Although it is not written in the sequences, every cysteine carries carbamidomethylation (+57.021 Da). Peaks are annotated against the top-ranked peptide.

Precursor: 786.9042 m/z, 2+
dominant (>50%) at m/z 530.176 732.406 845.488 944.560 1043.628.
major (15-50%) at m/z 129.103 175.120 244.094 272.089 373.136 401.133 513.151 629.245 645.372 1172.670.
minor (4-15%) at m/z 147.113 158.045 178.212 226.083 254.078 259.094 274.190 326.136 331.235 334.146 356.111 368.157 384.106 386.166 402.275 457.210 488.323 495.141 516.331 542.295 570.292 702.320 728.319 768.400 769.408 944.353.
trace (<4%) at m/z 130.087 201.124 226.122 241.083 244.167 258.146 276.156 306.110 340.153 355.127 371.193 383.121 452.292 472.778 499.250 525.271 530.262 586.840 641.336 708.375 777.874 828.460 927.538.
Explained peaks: 175.120 [y_1+] | 274.190 [y_2+] | 516.331 [y_4+] | 645.372 [y_5+] | 732.406 [y_6+] | 845.488 [y_7+] | 944.560 [y_8+] | 472.778 [y_8++] | 1043.628 [y_9+] | 1172.670 [y_10+] | 586.840 [y_10++] | 708.375 [y_12++] | 158.045 [b_1+] | 272.089 [b_2+] | 401.133 [b_3+] | 530.176 [b_4+] | 629.245 [b_5+] | 728.319 [b_6+] | 828.460 [y_7-NH3+] | 927.538 [y_8-NH3+] | 254.078 [b_2-H2O+] | 383.121 [b_3-H2O+] | 384.106 [b_3-NH3+] | 513.151 [b_4-NH3+] | 244.094 [a_2+] | 373.136 [a_3+] | 201.124 [internal LS] | 241.083 [internal EE-H2O] | 259.094 [internal EE]
Candidates: {"[+42.0106]-DNEEVVLSENKVR": 0.90}
Mods: acetylation on the N-terminus
Theoretical neutral mass: 1571.7791 Da
Precursor error: +9.4 ppm
Matched intensity: 76%
Bond coverage: 11 of 12
Residues whose order the peaks leave open: N10-K11

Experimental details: The sample: run type: standard; material: synthetic tryptic peptide pool. Instrument and fragmentation method: Orbitrap Fusion ETD, HCD. No biological sample was used; the peptides were synthesised.